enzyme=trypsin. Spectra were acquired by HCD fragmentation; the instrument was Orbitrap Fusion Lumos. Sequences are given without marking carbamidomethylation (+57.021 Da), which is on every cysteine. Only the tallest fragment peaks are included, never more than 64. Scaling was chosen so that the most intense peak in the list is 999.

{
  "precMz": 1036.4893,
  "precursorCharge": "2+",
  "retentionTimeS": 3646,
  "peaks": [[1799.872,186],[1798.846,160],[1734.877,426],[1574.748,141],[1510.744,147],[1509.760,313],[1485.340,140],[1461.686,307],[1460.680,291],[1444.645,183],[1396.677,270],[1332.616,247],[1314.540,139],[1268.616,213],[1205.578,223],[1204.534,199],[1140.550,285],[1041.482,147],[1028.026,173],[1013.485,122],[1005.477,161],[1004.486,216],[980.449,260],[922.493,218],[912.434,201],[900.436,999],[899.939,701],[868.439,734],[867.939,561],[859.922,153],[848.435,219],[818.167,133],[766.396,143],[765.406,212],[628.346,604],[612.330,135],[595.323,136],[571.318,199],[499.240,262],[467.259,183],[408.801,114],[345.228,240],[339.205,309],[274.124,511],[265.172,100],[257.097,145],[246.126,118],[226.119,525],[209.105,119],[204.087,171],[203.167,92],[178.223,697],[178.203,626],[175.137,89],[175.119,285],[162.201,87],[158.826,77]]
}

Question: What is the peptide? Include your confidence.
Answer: ICPQLQQYEM(ox)HGPEGLR (0.99)

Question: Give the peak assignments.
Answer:
175.12: y1
345.23: y3
571.32: y5
628.35: y6
765.41: y7
912.43: y8
1041.48: y9
1204.53: y10
1332.62: y11
1460.68: y12
1798.85: y15
899.94: y15 2+
274.12: b2
499.24: b4
612.33: b5
868.44: b7
1444.65: b11
1140.55: y10-CH4SO
1268.62: y11-CH4SO
1396.68: y12-CH4SO
1509.76: y13-CH4SO
1734.88: y15-CH4SO
867.94: y15-CH4SO 2+
1013.49: b8-H2O
246.13: a2
339.21: int(PQL)
595.32: int(PQLQQ)
900.44: y15 2+ 13C
1461.69: y12 13C

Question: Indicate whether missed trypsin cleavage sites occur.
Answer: No, none.

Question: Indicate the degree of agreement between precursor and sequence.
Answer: Compared with the calculated m/z (1036.4880), the error amounts to +1.2 ppm.